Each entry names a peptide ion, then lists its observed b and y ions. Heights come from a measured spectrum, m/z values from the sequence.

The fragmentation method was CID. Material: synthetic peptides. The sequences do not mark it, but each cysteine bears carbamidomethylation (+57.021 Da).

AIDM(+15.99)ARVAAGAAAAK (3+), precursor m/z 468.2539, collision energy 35
145.097:1 y3++;
147.113:1 y1;
185.128:3 b2;
216.134:1 y5++;
218.150:1 y2;
244.645:1 y6++;
280.164:1 y7++;
289.187:1 y3;
300.155:1 b3;
315.682:1 y8++;
337.668:2 b6++;
360.224:1 y4;
365.216:1 y9++;
431.261:1 y5;
443.267:1 y10++;
447.191:2 b4;
458.239:1 b9++;
478.785:2 y11++;
486.750:1 b10++;
488.283:5 y6;
518.228:1 b5;
522.269:1 b11++;
552.303:2 y12++;
557.787:1 b12++;
559.320:6 y7;
593.306:1 b13++;
609.817:100 y13++;
628.824:1 b14++;
630.357:2 y8;
666.359:1 y14++;
674.329:1 b6;
729.425:1 y9;
773.397:1 b7;
844.435:1 b8;
885.526:1 y10;
915.472:1 b9;
972.493:1 b10;
1043.530:1 b11

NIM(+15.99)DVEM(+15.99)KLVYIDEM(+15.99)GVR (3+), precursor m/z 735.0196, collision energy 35
228.134:1 b2;
274.187:3 y2;
304.147:1 y5++;
331.209:8 y3;
375.170:2 b3;
418.203:4 y7++;
478.244:10 y4;
490.197:4 b4;
497.223:13 b8++;
499.734:27 y8++;
549.268:9 y9++;
553.765:58 b9++;
589.265:21 b5;
603.299:100 b10++;
607.287:24 y5;
684.831:54 b11++;
718.308:25 b6;
722.314:72 y6;
741.373:10 b12++;
743.376:2 y12++;
798.886:6 b13++;
807.897:8 y13++;
835.398:38 y7;
857.431:2 y14++;
863.407:10 b14++;
865.343:6 b7;
914.945:6 y15++;
936.925:31 b15++;
965.436:16 b16++;
988.462:20 y16++;
993.438:8 b8;
998.461:75 y8;
1014.970:43 b17++;
1097.530:13 y9;
1106.522:14 b9;
1205.590:25 b10;
1210.614:2 y10;
1338.709:1 y11;
1368.654:3 b11;
1481.738:4 b12;
1485.744:1 y12

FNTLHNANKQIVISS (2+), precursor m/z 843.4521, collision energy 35
262.119:1 b2;
306.166:1 y3;
363.166:1 b3;
387.740:1 y7++;
405.234:1 y4;
476.250:1 b4;
480.280:1 y9++;
518.318:1 y5;
520.767:1 b9++;
537.301:1 y10++;
584.797:4 b10++;
605.831:1 y11++;
613.309:6 b5;
641.339:21 b11++;
646.377:1 y6;
662.373:1 y12++;
690.873:62 b12++;
712.896:2 y13++;
727.352:5 b6;
747.415:100 b13++;
774.472:2 y7;
790.931:29 b14++;
798.389:6 b7;
888.515:2 y8;
912.432:9 b8;
959.552:2 y9;
1040.527:5 b9;
1073.595:4 y10;
1168.586:2 b10;
1210.654:4 y11;
1281.670:9 b11;
1323.738:1 y12;
1380.738:6 b12;
1424.786:1 y13;
1493.822:1 b13